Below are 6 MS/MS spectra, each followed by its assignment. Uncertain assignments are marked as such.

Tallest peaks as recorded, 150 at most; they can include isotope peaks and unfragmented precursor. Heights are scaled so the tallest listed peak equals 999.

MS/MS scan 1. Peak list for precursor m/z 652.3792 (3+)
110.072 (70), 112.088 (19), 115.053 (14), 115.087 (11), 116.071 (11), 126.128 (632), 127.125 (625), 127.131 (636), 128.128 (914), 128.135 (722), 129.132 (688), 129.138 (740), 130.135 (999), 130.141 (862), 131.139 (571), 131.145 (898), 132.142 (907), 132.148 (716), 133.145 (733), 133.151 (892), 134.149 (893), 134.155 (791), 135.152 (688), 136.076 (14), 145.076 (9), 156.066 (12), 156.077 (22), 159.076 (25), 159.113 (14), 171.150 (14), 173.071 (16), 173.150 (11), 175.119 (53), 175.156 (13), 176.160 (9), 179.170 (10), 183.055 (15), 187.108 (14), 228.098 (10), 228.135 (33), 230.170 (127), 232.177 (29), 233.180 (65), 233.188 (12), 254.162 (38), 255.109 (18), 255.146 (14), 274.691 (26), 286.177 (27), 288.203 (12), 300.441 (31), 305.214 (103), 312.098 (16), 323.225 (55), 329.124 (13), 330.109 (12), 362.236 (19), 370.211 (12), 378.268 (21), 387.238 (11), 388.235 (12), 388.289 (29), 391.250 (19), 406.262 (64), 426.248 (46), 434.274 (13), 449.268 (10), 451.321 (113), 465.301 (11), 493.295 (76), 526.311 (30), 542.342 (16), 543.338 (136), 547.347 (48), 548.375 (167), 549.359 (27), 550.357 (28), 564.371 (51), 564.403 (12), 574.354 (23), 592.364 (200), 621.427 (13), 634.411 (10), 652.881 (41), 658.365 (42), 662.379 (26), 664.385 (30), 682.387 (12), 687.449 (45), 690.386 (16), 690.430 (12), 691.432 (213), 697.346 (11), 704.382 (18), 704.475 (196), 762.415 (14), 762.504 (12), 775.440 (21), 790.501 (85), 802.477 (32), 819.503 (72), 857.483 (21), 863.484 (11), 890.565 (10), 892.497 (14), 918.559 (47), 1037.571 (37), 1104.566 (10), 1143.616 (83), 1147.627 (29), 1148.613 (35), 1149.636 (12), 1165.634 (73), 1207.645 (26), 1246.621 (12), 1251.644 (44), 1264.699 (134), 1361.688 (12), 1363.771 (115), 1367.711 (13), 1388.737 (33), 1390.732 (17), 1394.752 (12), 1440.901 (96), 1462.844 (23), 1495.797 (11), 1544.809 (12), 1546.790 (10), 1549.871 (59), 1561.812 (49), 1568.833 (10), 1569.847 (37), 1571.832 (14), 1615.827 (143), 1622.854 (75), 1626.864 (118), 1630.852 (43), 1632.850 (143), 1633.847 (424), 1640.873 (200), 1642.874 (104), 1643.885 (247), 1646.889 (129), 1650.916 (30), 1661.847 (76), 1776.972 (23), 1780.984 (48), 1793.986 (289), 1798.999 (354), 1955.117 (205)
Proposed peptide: [TMTpro]-TSVVVQW[Dioxidation]DRPK[TMTpro] (confidence 0.90)
Modifications: a TMTpro tag on the N-terminus, dioxidation on W7 and a TMTpro tag on K11; Elemental formula: C75[13C]14H145N19[15N]4O25; Bond coverage: 10 of 10
Explained peaks:
* 112.088 = immonium R-NH3
* 126.128 = reporter
* 127.125 = reporter
* 127.131 = reporter
* 128.128 = reporter
* 128.135 = reporter
* 129.132 = reporter
* 129.138 = reporter
* 130.135 = reporter
* 130.141 = reporter
* 131.139 = reporter
* 131.145 = reporter
* 132.142 = reporter
* 132.148 = reporter
* 133.145 = reporter
* 133.151 = reporter
* 134.149 = reporter
* 134.155 = reporter
* 135.152 = reporter
* 274.691 = y2^2
* 286.177 = int. SVV
* 305.214 = whole tag
* 378.268 = a1
* 406.262 = b1
* 451.321 = y1
* 465.301 = a2
* 493.295 = b2
* 548.375 = y2
* 564.371 = a3
* 574.354 = b3-H2O
* 592.364 = b3
* 682.387 = y8^2
* 687.449 = y3-NH3
* 691.432 = b4
* 704.382 = b9^2
* 704.475 = y3
* 762.504 = a5
* 775.440 = y10^2
* 790.501 = b5
* 802.477 = y4-NH3
* 819.503 = y4
* 890.565 = a6
* 918.559 = b6
* 1037.571 = y5
* 1147.627 = y6-H2O
* 1148.613 = y6-NH3
* 1165.634 = y6
* 1264.699 = y7
* 1363.771 = y8
* 1390.732 = b9-NH3
* 1462.844 = y9
* 1549.871 = y10
* 1955.117 = p

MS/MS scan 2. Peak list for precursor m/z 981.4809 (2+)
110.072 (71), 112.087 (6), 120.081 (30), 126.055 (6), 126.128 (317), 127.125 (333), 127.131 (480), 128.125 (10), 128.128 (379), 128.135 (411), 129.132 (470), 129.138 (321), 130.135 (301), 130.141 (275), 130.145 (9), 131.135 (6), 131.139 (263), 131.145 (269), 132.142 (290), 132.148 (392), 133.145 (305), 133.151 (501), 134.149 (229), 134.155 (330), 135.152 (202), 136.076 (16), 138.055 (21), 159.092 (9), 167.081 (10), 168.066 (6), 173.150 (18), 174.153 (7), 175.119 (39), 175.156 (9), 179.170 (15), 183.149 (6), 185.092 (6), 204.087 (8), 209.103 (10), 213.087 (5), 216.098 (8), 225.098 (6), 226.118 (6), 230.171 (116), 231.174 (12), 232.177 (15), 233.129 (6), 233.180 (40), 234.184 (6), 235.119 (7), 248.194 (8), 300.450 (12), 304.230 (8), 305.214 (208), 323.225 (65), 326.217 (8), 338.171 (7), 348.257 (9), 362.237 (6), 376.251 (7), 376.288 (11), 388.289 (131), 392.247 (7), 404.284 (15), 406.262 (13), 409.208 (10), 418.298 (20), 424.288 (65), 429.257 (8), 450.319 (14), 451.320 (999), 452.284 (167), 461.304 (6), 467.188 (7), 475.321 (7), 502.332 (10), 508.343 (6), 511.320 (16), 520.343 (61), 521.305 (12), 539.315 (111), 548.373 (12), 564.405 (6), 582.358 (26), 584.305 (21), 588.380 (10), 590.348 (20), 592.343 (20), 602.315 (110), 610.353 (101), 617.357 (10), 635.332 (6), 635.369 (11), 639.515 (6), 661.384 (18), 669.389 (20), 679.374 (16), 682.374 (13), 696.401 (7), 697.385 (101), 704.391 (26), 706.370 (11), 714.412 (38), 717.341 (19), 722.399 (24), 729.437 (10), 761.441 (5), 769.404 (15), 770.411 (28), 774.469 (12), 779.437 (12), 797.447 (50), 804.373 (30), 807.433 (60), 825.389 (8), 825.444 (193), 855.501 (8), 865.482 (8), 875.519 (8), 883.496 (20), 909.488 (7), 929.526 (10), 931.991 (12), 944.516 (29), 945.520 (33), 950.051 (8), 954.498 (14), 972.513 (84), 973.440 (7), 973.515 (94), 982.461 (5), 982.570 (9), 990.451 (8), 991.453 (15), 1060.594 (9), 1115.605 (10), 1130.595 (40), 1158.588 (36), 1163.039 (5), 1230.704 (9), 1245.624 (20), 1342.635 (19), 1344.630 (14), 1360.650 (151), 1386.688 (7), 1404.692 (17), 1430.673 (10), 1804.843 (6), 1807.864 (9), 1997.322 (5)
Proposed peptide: [+304.2071]-FSASQFWSDC[+47.9847]K[+304.2071] (confidence 0.40)
Explained peaks:
* 120.081 = immonium F
* 126.128 = reporter
* 127.125 = reporter
* 127.131 = reporter
* 128.125 = reporter
* 128.128 = reporter
* 128.135 = reporter
* 129.132 = reporter
* 129.138 = reporter
* 130.135 = reporter
* 130.141 = reporter
* 130.145 = reporter
* 131.135 = reporter
* 131.139 = reporter
* 131.145 = reporter
* 132.142 = reporter
* 132.148 = reporter
* 133.145 = reporter
* 133.151 = reporter
* 134.149 = reporter
* 134.155 = reporter
* 135.152 = reporter
* 159.092 = immonium W
* 216.098 = int. SQ
* 305.214 = whole tag
* 424.288 = a1
* 451.320 = y1
* 452.284 = b1
* 511.320 = a2
* 521.305 = b2-H2O
* 539.315 = b2
* 582.358 = a3
* 584.305 = y2-H2O
* 592.343 = b3-H2O
* 602.315 = y2
* 610.353 = b3
* 669.389 = a4
* 679.374 = b4-H2O
* 697.385 = b4
* 717.341 = y3
* 797.447 = a5
* 804.373 = y4
* 807.433 = b5-H2O
* 825.444 = b5
* 944.516 = a6
* 945.520 = a6 isotope
* 954.498 = b6-H2O
* 972.513 = b6
* 973.515 = b6 isotope
* 990.451 = y5
* 1130.595 = a7
* 1158.588 = b7
* 1245.624 = b8
* 1342.635 = b9-H2O
* 1360.650 = b9

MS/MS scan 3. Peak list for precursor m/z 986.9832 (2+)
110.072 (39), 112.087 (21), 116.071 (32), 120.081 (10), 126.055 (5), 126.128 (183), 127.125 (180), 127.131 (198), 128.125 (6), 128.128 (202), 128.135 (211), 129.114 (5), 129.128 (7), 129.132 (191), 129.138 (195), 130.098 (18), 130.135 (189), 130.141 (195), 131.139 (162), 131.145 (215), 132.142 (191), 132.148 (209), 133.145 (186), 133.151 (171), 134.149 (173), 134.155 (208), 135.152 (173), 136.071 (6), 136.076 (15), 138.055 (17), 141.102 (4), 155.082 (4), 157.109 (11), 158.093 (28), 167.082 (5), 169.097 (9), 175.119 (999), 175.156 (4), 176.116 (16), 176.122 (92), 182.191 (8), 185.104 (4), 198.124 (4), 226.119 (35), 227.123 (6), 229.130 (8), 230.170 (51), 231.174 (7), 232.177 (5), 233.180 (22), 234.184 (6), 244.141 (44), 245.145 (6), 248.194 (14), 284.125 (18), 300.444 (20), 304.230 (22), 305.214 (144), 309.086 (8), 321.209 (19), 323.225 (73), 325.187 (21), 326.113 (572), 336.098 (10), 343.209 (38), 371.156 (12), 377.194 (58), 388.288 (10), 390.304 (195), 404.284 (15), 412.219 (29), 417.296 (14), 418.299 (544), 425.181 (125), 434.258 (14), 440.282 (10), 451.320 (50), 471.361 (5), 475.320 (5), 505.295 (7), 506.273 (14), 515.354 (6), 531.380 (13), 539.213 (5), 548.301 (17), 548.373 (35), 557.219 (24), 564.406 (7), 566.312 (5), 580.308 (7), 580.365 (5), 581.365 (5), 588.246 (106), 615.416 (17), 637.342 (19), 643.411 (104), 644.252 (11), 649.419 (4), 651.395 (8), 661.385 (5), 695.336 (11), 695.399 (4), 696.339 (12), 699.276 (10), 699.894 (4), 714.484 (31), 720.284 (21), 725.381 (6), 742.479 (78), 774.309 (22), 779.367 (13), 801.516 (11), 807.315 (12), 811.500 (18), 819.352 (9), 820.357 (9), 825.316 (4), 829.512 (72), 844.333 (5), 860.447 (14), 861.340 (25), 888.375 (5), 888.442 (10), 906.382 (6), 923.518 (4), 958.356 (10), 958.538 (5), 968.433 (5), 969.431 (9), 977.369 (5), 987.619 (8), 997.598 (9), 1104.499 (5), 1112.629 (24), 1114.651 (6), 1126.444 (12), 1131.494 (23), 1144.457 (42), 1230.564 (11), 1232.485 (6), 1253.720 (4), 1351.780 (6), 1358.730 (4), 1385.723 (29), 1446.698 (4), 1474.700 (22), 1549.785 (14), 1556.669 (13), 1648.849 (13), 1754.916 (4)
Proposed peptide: [+304.2071]-LPQVSPADSGEYVC[+47.9847]R (confidence 0.40)
Explained peaks:
* 112.087 = immonium R-NH3
* 126.128 = reporter
* 127.125 = reporter
* 127.131 = reporter
* 128.125 = reporter
* 128.128 = reporter
* 128.135 = reporter
* 129.114 = immonium R
* 129.128 = reporter
* 129.132 = reporter
* 129.138 = reporter
* 130.135 = reporter
* 130.141 = reporter
* 131.139 = reporter
* 131.145 = reporter
* 132.142 = reporter
* 132.148 = reporter
* 133.145 = reporter
* 133.151 = reporter
* 134.149 = reporter
* 134.155 = reporter
* 135.152 = reporter
* 136.076 = immonium Y
* 141.102 = int. PA-CO
* 157.109 = y1-H2O
* 158.093 = y1-NH3
* 169.097 = int. PA
* 175.119 = y1
* 176.122 = y1 isotope
* 198.124 = int. PQ-CO
* 226.119 = int. PQ
* 227.123 = int. PQ isotope
* 284.125 = int. PAD
* 305.214 = whole tag
* 309.086 = y2-NH3
* 325.187 = int. PQV
* 326.113 = y2
* 371.156 = int. SPAD
* 390.304 = a1
* 412.219 = int. PQVS
* 418.299 = b1
* 425.181 = y3
* 515.354 = b2
* 557.219 = int. PADSGE
* 580.308 = int. PQVSPA
* 588.246 = y4
* 615.416 = a3
* 643.411 = b3
* 699.276 = y5-H2O
* 714.484 = a4
* 742.479 = b4
* 774.309 = y6
* 801.516 = a5
* 811.500 = b5-H2O
* 829.512 = b5
* 861.340 = y7
* 958.356 = y8-H2O
* 997.598 = b7
* 1112.629 = b8
* 1126.444 = y10-H2O
* 1144.457 = y10
* 1385.723 = b11

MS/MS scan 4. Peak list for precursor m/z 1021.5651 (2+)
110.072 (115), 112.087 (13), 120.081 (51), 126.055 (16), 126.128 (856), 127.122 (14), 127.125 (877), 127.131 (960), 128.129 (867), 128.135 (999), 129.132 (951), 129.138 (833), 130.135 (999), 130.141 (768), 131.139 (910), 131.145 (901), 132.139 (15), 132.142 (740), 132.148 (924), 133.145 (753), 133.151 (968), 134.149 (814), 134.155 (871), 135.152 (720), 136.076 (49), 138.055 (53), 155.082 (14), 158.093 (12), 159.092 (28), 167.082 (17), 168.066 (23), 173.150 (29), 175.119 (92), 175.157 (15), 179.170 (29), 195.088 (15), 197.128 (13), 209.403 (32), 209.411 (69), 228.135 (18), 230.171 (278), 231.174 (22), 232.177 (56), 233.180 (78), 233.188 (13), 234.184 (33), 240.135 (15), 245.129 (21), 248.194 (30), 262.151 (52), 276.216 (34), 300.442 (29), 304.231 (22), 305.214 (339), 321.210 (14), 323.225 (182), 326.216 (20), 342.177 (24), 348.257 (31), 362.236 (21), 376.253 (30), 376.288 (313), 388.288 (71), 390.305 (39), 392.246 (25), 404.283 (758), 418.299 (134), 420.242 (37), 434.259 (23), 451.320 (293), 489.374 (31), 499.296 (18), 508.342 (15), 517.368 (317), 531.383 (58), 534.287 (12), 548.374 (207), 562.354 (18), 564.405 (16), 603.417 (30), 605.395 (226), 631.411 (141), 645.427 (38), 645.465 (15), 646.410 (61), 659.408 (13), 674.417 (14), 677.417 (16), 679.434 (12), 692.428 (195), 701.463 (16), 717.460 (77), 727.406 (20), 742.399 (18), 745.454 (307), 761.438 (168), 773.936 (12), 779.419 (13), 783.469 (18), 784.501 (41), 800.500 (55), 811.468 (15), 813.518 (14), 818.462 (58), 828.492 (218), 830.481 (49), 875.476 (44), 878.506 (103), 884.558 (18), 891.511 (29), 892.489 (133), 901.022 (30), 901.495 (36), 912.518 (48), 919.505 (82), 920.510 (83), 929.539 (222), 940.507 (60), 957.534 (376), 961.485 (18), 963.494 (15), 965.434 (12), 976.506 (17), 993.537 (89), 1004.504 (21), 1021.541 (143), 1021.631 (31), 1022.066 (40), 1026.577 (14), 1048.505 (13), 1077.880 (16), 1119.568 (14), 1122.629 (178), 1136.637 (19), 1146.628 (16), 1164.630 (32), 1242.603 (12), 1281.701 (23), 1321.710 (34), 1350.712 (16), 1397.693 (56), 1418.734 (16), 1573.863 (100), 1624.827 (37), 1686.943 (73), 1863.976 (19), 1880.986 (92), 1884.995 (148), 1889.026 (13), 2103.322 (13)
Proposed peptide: [TMTpro]-VLEDGTPFWSGPK[TMTpro] with an M+1 precursor (confidence 0.99)
Modifications: a TMTpro tag on the N-terminus and a TMTpro tag on K13; Elemental formula: C83[13C]14H147N17[15N]4O26; Bond coverage: 11 of 12
Explained peaks:
* 120.081 = immonium F
* 126.128 = reporter
* 127.122 = reporter
* 127.125 = reporter
* 127.131 = reporter
* 128.129 = reporter
* 128.135 = reporter
* 129.132 = reporter
* 129.138 = reporter
* 130.135 = reporter
* 130.141 = reporter
* 131.139 = reporter
* 131.145 = reporter
* 132.139 = reporter
* 132.142 = reporter
* 132.148 = reporter
* 133.145 = reporter
* 133.151 = reporter
* 134.149 = reporter
* 134.155 = reporter
* 135.152 = reporter
* 159.092 = immonium W
* 305.214 = whole tag
* 376.288 = a1
* 404.283 = b1
* 451.320 = y1
* 489.374 = a2
* 517.368 = b2
* 548.374 = y2
* 605.395 = y3
* 646.410 = b3
* 674.417 = y4-H2O
* 692.428 = y4
* 761.438 = b4
* 818.462 = b5
* 878.506 = y5
* 891.511 = a6
* 901.495 = b6-H2O
* 919.505 = b6
* 920.510 = b6 isotope
* 1122.629 = y7
* 1418.734 = b10-H2O

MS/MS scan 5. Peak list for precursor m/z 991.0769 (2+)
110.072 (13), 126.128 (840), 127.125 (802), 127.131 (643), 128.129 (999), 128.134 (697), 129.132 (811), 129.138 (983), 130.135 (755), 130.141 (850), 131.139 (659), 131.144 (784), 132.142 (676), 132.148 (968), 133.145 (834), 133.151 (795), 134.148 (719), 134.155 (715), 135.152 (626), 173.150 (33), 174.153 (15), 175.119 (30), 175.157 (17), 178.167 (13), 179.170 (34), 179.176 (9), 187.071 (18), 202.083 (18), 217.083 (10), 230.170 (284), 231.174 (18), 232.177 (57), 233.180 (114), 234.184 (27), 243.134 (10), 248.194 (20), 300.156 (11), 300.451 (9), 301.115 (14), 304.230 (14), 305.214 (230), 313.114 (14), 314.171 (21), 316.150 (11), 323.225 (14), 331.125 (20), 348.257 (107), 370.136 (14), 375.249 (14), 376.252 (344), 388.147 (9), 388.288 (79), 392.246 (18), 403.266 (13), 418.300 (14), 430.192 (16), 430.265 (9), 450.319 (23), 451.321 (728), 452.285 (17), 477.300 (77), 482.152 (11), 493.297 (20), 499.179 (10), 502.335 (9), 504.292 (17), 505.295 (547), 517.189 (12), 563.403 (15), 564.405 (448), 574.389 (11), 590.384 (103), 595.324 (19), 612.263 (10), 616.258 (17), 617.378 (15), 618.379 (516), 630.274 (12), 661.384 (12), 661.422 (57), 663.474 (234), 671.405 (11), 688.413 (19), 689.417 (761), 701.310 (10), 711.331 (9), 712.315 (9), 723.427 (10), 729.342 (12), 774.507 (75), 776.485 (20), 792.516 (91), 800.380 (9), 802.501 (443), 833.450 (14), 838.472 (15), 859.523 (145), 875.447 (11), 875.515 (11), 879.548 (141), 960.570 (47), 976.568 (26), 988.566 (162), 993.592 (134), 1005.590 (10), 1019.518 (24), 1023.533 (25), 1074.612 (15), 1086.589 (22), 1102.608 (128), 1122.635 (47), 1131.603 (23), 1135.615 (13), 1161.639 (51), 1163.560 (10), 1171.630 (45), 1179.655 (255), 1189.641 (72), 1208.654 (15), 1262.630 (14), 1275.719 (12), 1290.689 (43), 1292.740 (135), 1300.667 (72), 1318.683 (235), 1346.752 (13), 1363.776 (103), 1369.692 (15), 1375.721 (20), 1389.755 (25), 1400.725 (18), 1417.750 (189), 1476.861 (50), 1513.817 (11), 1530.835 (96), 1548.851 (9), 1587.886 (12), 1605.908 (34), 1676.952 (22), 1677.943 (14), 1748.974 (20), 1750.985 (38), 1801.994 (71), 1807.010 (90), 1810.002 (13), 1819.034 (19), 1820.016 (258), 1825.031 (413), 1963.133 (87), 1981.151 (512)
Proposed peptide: [TMTpro]-AELALGENSEVLK[TMTpro] (confidence 0.99)
Modifications: a TMTpro tag on the N-terminus and a TMTpro tag on K13; Elemental formula: C75[13C]14H151N17[15N]4O28; Bond coverage: 12 of 12
Explained peaks:
* 126.128 = reporter
* 127.125 = reporter
* 127.131 = reporter
* 128.129 = reporter
* 128.134 = reporter
* 129.132 = reporter
* 129.138 = reporter
* 130.135 = reporter
* 130.141 = reporter
* 131.139 = reporter
* 131.144 = reporter
* 132.142 = reporter
* 132.148 = reporter
* 133.145 = reporter
* 133.151 = reporter
* 134.148 = reporter
* 134.155 = reporter
* 135.152 = reporter
* 187.071 = int. GE
* 202.083 = int. NS
* 217.083 = int. SE
* 243.134 = int. EL
* 300.156 = int. LGE
* 301.115 = int. GEN
* 305.214 = whole tag
* 313.114 = int. ENS-H2O
* 314.171 = int. ELA
* 316.150 = int. SEV
* 331.125 = int. ENS
* 348.257 = a1
* 376.252 = b1
* 388.147 = int. GENS
* 430.192 = int. NSEV
* 451.321 = y1
* 477.300 = a2
* 505.295 = b2
* 564.405 = y2
* 590.384 = a3
* 618.379 = b3
* 661.422 = a4
* 663.474 = y3
* 671.405 = b4-H2O
* 689.417 = b4
* 774.507 = y4-H2O
* 792.516 = y4
* 802.501 = b5
* 859.523 = b6
* 879.548 = y5
* 960.570 = a7
* 976.568 = y6-NH3
* 988.566 = b7
* 993.592 = y6
* 1074.612 = a8
* 1102.608 = b8
* 1122.635 = y7
* 1161.639 = y8-H2O
* 1171.630 = b9-H2O
* 1179.655 = y8
* 1189.641 = b9
* 1275.719 = y9-NH3
* 1290.689 = a10
* 1292.740 = y9
* 1300.667 = b10-H2O
* 1318.683 = b10
* 1346.752 = y10-NH3
* 1363.776 = y10
* 1389.755 = a11
* 1400.725 = b11-NH3
* 1417.750 = b11
* 1476.861 = y11
* 1513.817 = b12-NH3
* 1530.835 = b12
* 1587.886 = y12-H2O
* 1605.908 = y12
* 1981.151 = p

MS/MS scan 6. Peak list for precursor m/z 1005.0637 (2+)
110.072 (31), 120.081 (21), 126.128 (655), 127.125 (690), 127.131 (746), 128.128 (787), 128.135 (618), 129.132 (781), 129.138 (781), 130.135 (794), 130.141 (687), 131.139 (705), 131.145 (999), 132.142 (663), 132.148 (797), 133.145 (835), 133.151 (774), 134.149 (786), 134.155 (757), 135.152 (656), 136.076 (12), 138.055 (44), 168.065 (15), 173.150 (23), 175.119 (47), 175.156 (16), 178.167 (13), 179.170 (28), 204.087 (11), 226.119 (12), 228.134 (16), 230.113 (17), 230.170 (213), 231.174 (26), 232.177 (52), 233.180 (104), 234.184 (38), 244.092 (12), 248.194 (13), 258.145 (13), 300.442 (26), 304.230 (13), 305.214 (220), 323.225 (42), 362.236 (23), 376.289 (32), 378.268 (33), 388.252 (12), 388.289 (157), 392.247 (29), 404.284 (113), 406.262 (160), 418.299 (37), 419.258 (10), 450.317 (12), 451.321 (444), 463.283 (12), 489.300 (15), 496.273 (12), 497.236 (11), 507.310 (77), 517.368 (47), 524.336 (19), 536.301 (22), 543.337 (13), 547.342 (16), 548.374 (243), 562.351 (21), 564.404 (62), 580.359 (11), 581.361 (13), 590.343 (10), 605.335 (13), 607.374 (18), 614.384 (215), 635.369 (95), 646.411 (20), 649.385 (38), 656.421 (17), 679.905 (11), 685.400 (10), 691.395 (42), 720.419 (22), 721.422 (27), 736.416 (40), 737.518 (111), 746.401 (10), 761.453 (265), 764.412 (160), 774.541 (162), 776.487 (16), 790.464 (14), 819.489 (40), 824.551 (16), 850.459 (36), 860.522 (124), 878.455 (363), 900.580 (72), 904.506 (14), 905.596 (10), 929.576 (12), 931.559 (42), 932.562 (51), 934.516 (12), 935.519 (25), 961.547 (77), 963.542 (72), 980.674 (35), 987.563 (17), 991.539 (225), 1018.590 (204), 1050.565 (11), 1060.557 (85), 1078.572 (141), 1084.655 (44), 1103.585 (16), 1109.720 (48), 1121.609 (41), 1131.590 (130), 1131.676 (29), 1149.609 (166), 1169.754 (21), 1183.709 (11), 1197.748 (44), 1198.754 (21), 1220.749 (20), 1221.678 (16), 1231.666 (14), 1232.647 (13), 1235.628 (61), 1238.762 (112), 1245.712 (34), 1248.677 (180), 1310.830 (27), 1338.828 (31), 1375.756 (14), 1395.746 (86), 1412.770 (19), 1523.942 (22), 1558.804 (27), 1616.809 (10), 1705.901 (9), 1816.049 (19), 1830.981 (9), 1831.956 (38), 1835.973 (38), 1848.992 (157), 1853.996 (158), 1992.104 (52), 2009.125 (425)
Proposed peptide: [TMTpro]-TTQQ[Deamidated]NISAVFYK[TMTpro] (confidence 0.98)
Modifications: a TMTpro tag on the N-terminus, deamidation on Q4 and a TMTpro tag on K12; Elemental formula: C79[13C]14H147N17[15N]4O27; Bond coverage: 11 of 11
Explained peaks:
* 120.081 = immonium F
* 126.128 = reporter
* 127.125 = reporter
* 127.131 = reporter
* 128.128 = reporter
* 128.135 = reporter
* 129.132 = reporter
* 129.138 = reporter
* 130.135 = reporter
* 130.141 = reporter
* 131.139 = reporter
* 131.145 = reporter
* 132.142 = reporter
* 132.148 = reporter
* 133.145 = reporter
* 133.151 = reporter
* 134.149 = reporter
* 134.155 = reporter
* 135.152 = reporter
* 136.076 = immonium Y
* 228.134 = int. NI
* 230.113 = int. TQ
* 244.092 = int. Q[Deamidated]N
* 258.145 = int. SAV
* 305.214 = whole tag
* 378.268 = a1
* 406.262 = b1
* 451.321 = y1
* 489.300 = b2-H2O
* 507.310 = b2
* 607.374 = a3
* 614.384 = y2
* 635.369 = b3
* 736.416 = a4
* 746.401 = b4-H2O
* 761.453 = y3
* 764.412 = b4
* 850.459 = a5
* 860.522 = y4
* 878.455 = b5
* 931.559 = y5
* 963.542 = a6
* 991.539 = b6
* 1018.590 = y6
* 1060.557 = b7-H2O
* 1078.572 = b7
* 1121.609 = a8
* 1131.590 = b8-H2O
* 1131.676 = y7
* 1149.609 = b8
* 1245.712 = y8
* 1248.677 = b9
* 1395.746 = b10
* 1558.804 = b11
* 2009.125 = p

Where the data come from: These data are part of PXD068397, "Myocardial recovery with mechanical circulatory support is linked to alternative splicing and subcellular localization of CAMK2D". Taxonomy: Homo sapiens. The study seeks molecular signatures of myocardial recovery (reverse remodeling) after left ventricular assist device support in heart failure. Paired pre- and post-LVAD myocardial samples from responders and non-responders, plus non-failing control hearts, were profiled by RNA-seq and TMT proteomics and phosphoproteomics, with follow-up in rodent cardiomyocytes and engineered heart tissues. Peptides were generated by digestion with trypsin. The experiment used Q Exactive HF-X as its mass spectrometer. Processing: isotope clusters collapsed and converted to charge 1; other peaks left as measured.